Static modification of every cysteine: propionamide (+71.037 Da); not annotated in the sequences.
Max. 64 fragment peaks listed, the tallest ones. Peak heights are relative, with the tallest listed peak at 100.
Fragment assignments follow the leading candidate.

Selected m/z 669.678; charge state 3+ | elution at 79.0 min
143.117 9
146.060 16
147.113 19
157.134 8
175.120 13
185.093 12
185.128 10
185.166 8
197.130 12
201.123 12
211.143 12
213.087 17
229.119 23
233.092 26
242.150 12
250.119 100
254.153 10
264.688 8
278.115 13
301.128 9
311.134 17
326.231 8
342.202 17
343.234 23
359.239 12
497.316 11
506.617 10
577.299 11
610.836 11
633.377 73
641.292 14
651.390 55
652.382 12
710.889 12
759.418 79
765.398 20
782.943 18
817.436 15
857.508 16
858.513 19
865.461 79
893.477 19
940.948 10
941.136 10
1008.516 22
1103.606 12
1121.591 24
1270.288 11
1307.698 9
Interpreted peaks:
* 175.120 = y1
* 359.239 = y3
* 765.398 = y7
* 893.477 = y8
* 1008.516 = y9
* 1121.591 = y10
* 610.836 = y11^2
* 1307.698 = y12
* 710.889 = y13^2
* 759.418 = y14^2
* 865.461 = y16^2
* 278.115 = b2
* 1103.606 = y10-18
* 250.119 = a2
* 157.134 = int(AL-28)
* 185.093 = int(PD-28)
* 185.128 = int(AL)
* 201.123 = int(LS)
* 211.143 = int(PL)
* 213.087 = int(PD)
* 229.119 = int(ID)
Sequence: NYPDPLSVIDKYGADALR - 99%
Modified residues: none | Chemical formula: C90H139N23O29 | Matched intensity: 52% | Backbone bonds with an ion: 11 of 17 | Source protein: Isoleucine--tRNA ligase, cytoplasmic (IARS1, A0AAA9TK25) | Location: 623-640 | Residues the ladder does not order: N1-Y2, P3-D4, Y12-D15, A16-L17

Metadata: The sample was obtained from Bos taurus. Sample details: strain: German Holstein; material: kidney cortex and medulla; medium: total mixed ration, 15% crude protein. Cleavage enzyme: trypsin. Run on Q Exactive HF.